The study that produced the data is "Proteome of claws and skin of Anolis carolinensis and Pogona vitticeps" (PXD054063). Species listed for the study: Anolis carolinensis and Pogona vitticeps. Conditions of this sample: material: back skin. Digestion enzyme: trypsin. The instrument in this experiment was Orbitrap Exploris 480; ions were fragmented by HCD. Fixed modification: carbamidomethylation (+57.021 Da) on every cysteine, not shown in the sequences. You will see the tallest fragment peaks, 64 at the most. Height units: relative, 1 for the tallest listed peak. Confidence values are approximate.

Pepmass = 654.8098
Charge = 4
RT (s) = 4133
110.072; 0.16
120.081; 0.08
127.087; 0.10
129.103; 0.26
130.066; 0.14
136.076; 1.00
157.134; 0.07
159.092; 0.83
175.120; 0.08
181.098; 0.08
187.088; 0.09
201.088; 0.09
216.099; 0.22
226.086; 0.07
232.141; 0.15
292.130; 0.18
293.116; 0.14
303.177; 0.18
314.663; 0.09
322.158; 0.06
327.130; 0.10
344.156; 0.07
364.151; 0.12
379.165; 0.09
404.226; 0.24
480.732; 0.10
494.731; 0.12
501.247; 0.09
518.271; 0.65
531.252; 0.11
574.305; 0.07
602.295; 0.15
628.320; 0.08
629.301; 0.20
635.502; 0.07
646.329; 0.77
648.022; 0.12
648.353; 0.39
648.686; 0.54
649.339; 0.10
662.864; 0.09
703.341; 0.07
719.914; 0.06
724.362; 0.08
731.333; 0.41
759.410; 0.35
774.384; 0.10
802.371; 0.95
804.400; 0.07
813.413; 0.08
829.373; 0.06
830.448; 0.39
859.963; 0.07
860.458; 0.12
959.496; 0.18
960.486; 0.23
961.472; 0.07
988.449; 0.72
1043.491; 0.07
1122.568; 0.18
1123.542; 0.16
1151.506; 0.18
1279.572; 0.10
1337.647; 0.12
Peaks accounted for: y1 +R at 175.120; y2 +G at 232.141; y3 +A at 303.177; y4 +T at 404.226; y5 +N at 518.271; y6 +Q at 646.329; y7 +L at 759.410; y8 +A at 830.448; y9 +E at 959.496; y10 +Y at 1122.568; y12 +SQ at 1337.647; y18^2+ at 1043.491; b5 at 531.252; b6 +A at 602.295; b7 +E at 731.333; b8 +A at 802.371; b9 +W at 988.449; b9^2+ at 494.731; b10 +Y at 1151.506; b11 +Q at 1279.572; b14^2+ +SQY at 829.373; y5-17 at 501.247; y6-18 at 628.320; y6-17 at 629.301; y6-18^2+ at 314.663; y8-17 at 813.413; y13-18^2+ at 724.362; a7 at 703.341; internal AE at 201.088; internal QS at 216.099; internal YQ at 292.130; internal YE at 293.116; internal QSQ at 344.156; internal YEA at 364.151; internal YQS at 379.165; Imm-Y at 136.076; Imm-W at 159.092
Assignment: SSRAEAEAWYQSQYEALQNTAGR 99%
Modified residues: none
Formula: C111H166N34O40
Calculated monoisotopic mass: 2615.2001 Da
Intensity explained: 73%
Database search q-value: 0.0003
Protein match: Keratin, type II cytoskeletal cochleal-like (LOC110090297, A0A6J0VFV2)
Protein positions: 381-403
Taxon: Pogona vitticeps
Precursor neutral mass: 2615.210 Da
Residues whose order the peaks leave open: S1-E5, S12-Q13